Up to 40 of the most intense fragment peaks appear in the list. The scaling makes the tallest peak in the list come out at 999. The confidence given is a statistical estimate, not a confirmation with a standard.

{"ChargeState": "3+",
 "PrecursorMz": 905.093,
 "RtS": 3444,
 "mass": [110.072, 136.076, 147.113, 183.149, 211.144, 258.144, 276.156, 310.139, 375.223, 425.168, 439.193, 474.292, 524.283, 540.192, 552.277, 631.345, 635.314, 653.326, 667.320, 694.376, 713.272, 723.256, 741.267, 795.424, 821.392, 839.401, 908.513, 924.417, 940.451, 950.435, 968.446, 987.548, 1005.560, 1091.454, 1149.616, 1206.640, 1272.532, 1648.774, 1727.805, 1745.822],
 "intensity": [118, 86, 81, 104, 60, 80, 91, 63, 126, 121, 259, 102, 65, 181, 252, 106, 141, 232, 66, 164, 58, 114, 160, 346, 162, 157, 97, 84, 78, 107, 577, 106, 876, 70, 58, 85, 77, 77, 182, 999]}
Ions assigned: 1745.822 -> y17 | 1005.560 -> y9 | 968.446 -> b8 | 795.424 -> y7 | 439.193 -> b4 | 552.277 -> b5 | 653.326 -> b6 | 1727.805 -> y17-H2O | 540.192 -> int PPDDD | 694.376 -> y6 | 821.392 -> b7-H2O | 839.401 -> b7 | 635.314 -> b6-H2O | 375.223 -> y3 | 425.168 -> int PPDD | 110.072 -> immonium H | 950.435 -> b8-H2O | 631.345 -> int PLTGYV | 987.548 -> y9-H2O | 183.149 -> int PL-CO | 474.292 -> y4 | 908.513 -> y8 | 276.156 -> y2 | 136.076 -> immonium Y | 1206.640 -> y12 | 147.113 -> y1 | 258.144 -> y2-H2O | 940.451 -> a8 | 1648.774 -> y16 | 524.283 -> a5 | 310.139 -> int PPD | 211.144 -> int PL | 1149.616 -> y11
Rank 1: DSVHLTWEPPDDDGGSPLTGYVVEK, confident
Modified residues: none
Intensity explained: 91%
Cleavages seen: 16 of 24
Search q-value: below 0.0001
Protein: Titin (Ttn, A2ASS6)
Position in protein: 15291-15315
Protein's organism: Mus musculus
Precursor neutral mass: 2712.257 Da
Order not fixed by the main ion series: D1-H4, P10-D13, G15-S16, G20-Y21

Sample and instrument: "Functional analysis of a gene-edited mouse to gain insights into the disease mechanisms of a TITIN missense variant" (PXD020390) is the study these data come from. The specimen is from Mus musculus. Sample conditions: material: heart. Protein cleavage by trypsin. Acquired on Q Exactive.